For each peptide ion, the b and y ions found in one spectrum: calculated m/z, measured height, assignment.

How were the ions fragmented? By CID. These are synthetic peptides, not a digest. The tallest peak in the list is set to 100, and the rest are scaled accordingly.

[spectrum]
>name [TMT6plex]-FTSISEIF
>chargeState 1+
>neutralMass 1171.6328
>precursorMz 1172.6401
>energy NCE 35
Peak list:
377.239 [13] <b1>
478.286 [16] <b2>
565.318 [30] <b3>
678.402 [37] <b4>
765.434 [24] <b5>
796.409 [3] <y7>
894.477 [100] <b6>
1007.561 [86] <b7>

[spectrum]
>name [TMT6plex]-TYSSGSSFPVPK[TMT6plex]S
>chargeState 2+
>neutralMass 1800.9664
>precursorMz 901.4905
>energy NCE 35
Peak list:
331.218 [4] <b1>
463.308 [3] <y2>
494.281 [7] <b2>
495.795 [1] <y7 2+>
560.361 [100] <y3>
581.313 [8] <b3>
659.429 [3] <y4>
668.345 [8] <b4>
725.367 [8] <b5>
756.482 [44] <y5>
812.399 [15] <b6>
848.969 [49] <b12 2+>
903.550 [3] <y6>
990.582 [7] <y7>
1046.499 [40] <b8>
1077.614 [4] <y8>
1134.636 [7] <y9>
1143.552 [8] <b9>
1221.668 [6] <y10>
1242.620 [65] <b10>
1308.700 [6] <y11>
1471.763 [4] <y12>

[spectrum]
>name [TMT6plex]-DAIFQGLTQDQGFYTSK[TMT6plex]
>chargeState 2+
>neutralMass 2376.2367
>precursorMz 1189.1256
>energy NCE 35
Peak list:
345.197 [16] <b1>
376.276 [7] <y1>
416.234 [29] <b2>
463.308 [15] <y2>
529.318 [48] <b3>
564.355 [21] <y3>
676.387 [38] <b4>
727.419 [31] <y4>
804.445 [55] <b5>
861.467 [45] <b6>
874.487 [12] <y5>
931.509 [41] <y6>
974.551 [52] <b7>
1059.567 [100] <y7>
1075.599 [22] <b8>
1174.594 [20] <y8>
1203.657 [11] <b9>
1302.653 [26] <y9>
1318.684 [90] <b10>
1403.700 [59] <y10>
1446.743 [15] <b11>
1503.764 [6] <b12>
1516.785 [12] <y11>
1573.806 [62] <y12>
1650.833 [13] <b13>
1701.865 [12] <y13>
1813.896 [12] <b14>
1848.933 [32] <y14>
1914.943 [5] <b15>
1962.017 [5] <y15>

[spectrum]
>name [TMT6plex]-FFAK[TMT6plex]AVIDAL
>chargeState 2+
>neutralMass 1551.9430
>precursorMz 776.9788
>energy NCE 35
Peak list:
377.239 [2] <b1>
512.323 [11] <b5 2+>
524.307 [2] <b2>
561.857 [27] <b6 2+>
595.344 [2] <b3>
618.399 [12] <b7 2+>
675.913 [100] <b8 2+>
711.431 [33] <b9 2+>
952.602 [1] <b4>
958.613 [1] <y7>
1029.651 [2] <y8>
1122.708 [2] <b6>
1176.719 [3] <y9>

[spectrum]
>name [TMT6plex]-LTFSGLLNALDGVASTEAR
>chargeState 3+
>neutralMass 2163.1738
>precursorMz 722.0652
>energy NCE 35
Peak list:
246.156 [15] <y2>
343.254 [15] <b1>
367.196 [4] <y7 2+>
375.199 [25] <y3>
395.706 [4] <y8 2+>
444.302 [2] <b2>
476.246 [42] <y4>
509.762 [10] <y10 2+>
545.280 [13] <y11 2+>
563.278 [92] <y5>
591.370 [21] <b3>
602.302 [15] <y12 2+>
634.315 [100] <y6>
658.844 [15] <y13 2+>
678.402 [50] <b4>
715.386 [8] <y14 2+>
733.384 [13] <y7>
735.424 [8] <b5>
743.897 [6] <y15 2+>
787.413 [8] <y16 2+>
790.405 [48] <y8>
848.508 [29] <b6>
905.432 [42] <y9>
911.471 [6] <y18 2+>
961.592 [21] <b7>
1018.516 [17] <y10>
1075.635 [13] <b8>
1089.553 [4] <y11>
1146.672 [10] <b9>
1203.596 [4] <y12>
1259.756 [4] <b10>
1374.783 [4] <b11>
1530.873 [2] <b13>

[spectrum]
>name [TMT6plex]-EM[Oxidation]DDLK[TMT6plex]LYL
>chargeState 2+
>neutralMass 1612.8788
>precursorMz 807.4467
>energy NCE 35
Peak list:
603.826 [40] <b6 2+>
621.275 [40] <b3>
628.344 [60] <y8 2+>
660.368 [80] <b7 2+>
736.302 [60] <b4>
741.899 [100] <b8 2+>
878.591 [100] <y5>
993.618 [80] <y6>

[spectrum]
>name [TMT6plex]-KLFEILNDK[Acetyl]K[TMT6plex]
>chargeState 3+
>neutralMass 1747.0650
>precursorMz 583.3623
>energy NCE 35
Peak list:
273.694 [6] <y2 2+>
309.712 [2] <b3 2+>
331.208 [11] <y3 2+>
374.234 [10] <b4 2+>
376.276 [88] <y1>
388.229 [43] <y4 2+>
430.776 [68] <b5 2+>
444.771 [41] <y5 2+>
471.349 [11] <b2>
487.318 [100] <b6 2+>
501.313 [14] <y6 2+>
544.339 [44] <b7 2+>
546.381 [42] <y2>
565.835 [17] <y7 2+>
601.853 [18] <b8 2+>
618.418 [3] <b3>
639.369 [2] <y8 2+>
661.408 [37] <y3>
686.906 [90] <b9 2+>
695.911 [4] <y9 2+>
747.460 [25] <b4>
775.451 [76] <y4>
860.544 [33] <b5>
888.535 [11] <y5>
973.628 [23] <b6>
1001.619 [1] <y6>
1087.671 [4] <b7>
1202.698 [2] <b8>

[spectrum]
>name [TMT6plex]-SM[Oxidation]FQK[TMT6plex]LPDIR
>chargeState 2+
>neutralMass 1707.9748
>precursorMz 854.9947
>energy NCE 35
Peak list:
288.203 [100] <y2>
711.397 [10] <b8 2+>
1209.707 [10] <b6>
1421.786 [100] <b8>

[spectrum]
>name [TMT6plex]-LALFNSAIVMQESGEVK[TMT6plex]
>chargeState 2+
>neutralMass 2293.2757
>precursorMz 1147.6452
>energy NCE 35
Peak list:
343.254 [11] <b1>
376.276 [22] <y1>
414.291 [26] <b2>
475.344 [23] <y2>
527.375 [42] <b3>
604.387 [4] <y3>
661.408 [13] <y4>
674.444 [29] <b4>
748.440 [42] <y5>
788.487 [39] <b5>
875.519 [31] <b6>
877.483 [39] <y6>
941.003 [2] <y15 2+>
946.556 [54] <b7>
1005.541 [26] <y7>
1059.640 [100] <b8>
1136.582 [76] <y8>
1158.708 [52] <b9>
1235.650 [74] <y9>
1289.749 [27] <b10>
1348.734 [43] <y10>
1417.807 [20] <b11>
1419.771 [31] <y11>
1506.803 [31] <y12>
1546.850 [29] <b12>
1620.846 [25] <y13>
1633.882 [9] <b13>
1767.915 [27] <y14>
1819.946 [14] <b15>
1880.999 [9] <y15>
1919.015 [18] <b16>
1952.036 [8] <y16>

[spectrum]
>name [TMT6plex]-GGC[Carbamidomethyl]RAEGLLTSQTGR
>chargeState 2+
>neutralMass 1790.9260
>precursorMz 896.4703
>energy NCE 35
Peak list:
333.188 [2] <y3>
461.247 [3] <y4>
504.244 [3] <b3>
515.769 [3] <b8 2+>
531.283 [3] <y10 2+>
548.279 [9] <y5>
572.311 [5] <b9 2+>
622.835 [3] <b10 2+>
644.852 [5] <y12 2+>
649.326 [12] <y6>
660.345 [17] <b4>
666.351 [3] <b11 2+>
724.867 [3] <y13 2+>
730.380 [17] <b12 2+>
731.382 [12] <b5>
753.378 [6] <y14 2+>
762.410 [6] <y7>
780.904 [9] <b13 2+>
809.414 [29] <b14 2+>
860.425 [100] <b6>
875.495 [45] <y8>
917.446 [5] <b7>
932.516 [80] <y9>
1030.530 [9] <b8>
1061.559 [9] <y10>
1132.596 [29] <y11>
1143.614 [11] <b9>
1244.662 [9] <b10>
1288.697 [2] <y12>
1331.694 [5] <b11>
1459.752 [8] <b12>
1617.822 [20] <b14>